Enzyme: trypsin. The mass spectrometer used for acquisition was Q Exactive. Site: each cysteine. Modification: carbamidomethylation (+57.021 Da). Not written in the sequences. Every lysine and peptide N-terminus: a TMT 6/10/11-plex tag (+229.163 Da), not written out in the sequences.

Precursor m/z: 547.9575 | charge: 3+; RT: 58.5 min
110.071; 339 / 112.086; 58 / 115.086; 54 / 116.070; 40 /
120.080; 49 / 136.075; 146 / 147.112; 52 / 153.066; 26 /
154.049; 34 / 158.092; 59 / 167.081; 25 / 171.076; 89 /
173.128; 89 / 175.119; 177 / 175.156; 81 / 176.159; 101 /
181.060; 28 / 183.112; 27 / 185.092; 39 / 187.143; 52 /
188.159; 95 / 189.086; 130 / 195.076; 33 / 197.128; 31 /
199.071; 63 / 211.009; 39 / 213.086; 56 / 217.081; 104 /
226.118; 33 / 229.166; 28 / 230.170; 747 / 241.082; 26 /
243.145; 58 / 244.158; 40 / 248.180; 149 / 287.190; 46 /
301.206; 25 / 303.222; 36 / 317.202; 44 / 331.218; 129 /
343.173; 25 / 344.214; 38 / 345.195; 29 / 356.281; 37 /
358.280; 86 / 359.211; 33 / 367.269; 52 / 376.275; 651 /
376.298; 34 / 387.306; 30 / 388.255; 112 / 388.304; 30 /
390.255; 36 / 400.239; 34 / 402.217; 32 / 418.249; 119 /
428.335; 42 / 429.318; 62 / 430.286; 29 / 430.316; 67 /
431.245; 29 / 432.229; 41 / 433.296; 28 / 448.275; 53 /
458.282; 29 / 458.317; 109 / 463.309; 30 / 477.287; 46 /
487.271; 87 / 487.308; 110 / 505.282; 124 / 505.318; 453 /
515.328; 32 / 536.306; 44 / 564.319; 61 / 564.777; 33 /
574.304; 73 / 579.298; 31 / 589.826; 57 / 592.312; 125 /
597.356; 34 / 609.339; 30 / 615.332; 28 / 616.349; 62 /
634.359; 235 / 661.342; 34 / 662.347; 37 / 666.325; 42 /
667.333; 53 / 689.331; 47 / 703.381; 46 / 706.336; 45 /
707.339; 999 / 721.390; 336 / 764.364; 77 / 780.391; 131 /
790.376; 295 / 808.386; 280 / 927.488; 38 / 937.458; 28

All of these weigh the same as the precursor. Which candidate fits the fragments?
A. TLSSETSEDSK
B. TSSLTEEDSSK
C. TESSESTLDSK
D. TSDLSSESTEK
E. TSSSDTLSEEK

It is E, TSSSDTLSEEK.

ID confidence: 99%
Assigned peaks: internal DT-CO at 189.086 | internal DT-H2O at 199.071 | internal DT at 217.081 | tag ion at 230.170 | y2-H2O²⁺ at 244.158 | a1 at 303.222 | b1 at 331.218 | y1 at 376.275 | a2 at 390.255 | b2-H2O at 400.239 | b2 at 418.249 | a3 at 477.287 | b3-H2O at 487.271 | y2-H2O at 487.308 | b3 at 505.282 | y2 at 505.318 | a4 at 564.319 | b4-H2O at 574.304 | b4 at 592.312 | y3-H2O at 616.349 | y3 at 634.359 | b5-H2O at 689.331 | y4-H2O at 703.381 | b5 at 707.339 | y4 at 721.390 | a6 at 780.391 | b6-H2O at 790.376 | b6 at 808.386